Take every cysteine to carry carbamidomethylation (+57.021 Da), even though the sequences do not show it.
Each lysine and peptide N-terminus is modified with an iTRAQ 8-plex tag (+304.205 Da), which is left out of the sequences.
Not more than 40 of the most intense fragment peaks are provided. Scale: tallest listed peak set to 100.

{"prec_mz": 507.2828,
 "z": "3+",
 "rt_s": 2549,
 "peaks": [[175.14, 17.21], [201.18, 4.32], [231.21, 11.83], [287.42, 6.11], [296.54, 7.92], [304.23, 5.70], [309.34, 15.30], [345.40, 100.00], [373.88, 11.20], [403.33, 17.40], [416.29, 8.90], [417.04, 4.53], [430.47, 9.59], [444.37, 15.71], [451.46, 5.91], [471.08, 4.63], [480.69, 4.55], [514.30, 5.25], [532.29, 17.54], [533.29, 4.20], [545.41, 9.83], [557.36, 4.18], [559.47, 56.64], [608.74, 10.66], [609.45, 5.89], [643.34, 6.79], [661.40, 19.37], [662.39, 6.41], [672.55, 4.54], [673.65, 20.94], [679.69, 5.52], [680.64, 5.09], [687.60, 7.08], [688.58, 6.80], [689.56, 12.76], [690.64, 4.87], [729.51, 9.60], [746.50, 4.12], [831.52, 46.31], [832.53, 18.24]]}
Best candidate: RLDGIEEVER
Assignment confidence: 99%
Modified residues: only the fixed ones
Molecular formula: C57[13C]7H110N19[15N]O22
Order not fixed by the main ion series: L2-D3
Peak identities:
175.14  y1
231.21  b1²⁺
304.23  y2
345.40  b3²⁺
373.88  b4²⁺
403.33  y3
416.29  y7²⁺
430.47  b5²⁺
514.30  y4-H2O
532.29  y4
533.29  y4+i
557.36  b2-NH3
559.47  b7²⁺
608.74  b8²⁺
643.34  y5-H2O
661.40  y5
662.39  y5+i
672.55  b3-NH3
673.65  b9²⁺
689.56  b3
690.64  b3+i
729.51  b4-NH3
746.50  b4
831.52  y7
832.53  y7+i

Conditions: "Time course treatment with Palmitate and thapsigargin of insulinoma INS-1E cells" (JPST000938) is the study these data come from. Species: Rattus rattus. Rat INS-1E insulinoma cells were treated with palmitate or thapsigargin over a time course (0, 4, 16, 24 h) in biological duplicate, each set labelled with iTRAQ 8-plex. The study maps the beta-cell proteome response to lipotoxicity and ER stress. Experimental condition: material: INS-1E insulinoma cells; strain: INS-1E. The protease here was trypsin. Note that the data were acquired on LTQ Orbitrap Velos with CID fragmentation. Fragment tolerance: 0.5 m/z.